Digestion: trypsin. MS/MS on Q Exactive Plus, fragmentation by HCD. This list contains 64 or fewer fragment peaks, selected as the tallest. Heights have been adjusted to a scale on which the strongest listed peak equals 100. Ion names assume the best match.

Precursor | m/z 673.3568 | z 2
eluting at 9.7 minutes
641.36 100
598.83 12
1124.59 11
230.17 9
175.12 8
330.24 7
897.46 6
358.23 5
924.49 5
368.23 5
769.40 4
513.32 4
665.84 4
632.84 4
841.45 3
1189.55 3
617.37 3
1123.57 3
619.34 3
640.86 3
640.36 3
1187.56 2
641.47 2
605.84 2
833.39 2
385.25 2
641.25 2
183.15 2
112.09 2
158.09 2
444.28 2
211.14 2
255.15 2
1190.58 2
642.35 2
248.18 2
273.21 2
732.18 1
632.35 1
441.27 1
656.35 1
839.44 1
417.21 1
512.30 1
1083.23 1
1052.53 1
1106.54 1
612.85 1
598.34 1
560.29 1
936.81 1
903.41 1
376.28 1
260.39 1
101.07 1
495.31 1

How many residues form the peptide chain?
Residue count: 9.

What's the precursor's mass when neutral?
1344.699 Da = 2 × (m/z − 1.00728).

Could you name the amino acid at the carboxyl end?
Arginine (R)

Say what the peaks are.
175.12 → y1+
385.25 → y3+
513.32 → y4+
642.35 → y5+
841.45 → y7+
358.23 → b1+
833.39 → b5+
158.09 → y1-NH3+
368.23 → y3-NH3+
495.31 → y4-H2O+
924.49 → y8-CH4SO+
441.27 → b2-CH4SO+
512.30 → b3-CH4SO+
640.36 → b4-CH4SO+
769.40 → b5-CH4SO+
897.46 → b6-CH4SO+
330.24 → a1+
641.36 → p-CH4SO++
101.07 → imm. Q
112.09 → imm. R-NH3
230.17 → cleaved tag

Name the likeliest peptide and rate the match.
[TMT6plex]-QM[Oxidation]AQEQPLR
Probability: 0.99

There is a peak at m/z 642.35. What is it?
The peak at m/z 642.35 is assigned to y5+, which represents the last 5 residues (EQPLR), charge 1+.

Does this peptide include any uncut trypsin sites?
Missed sites: 0.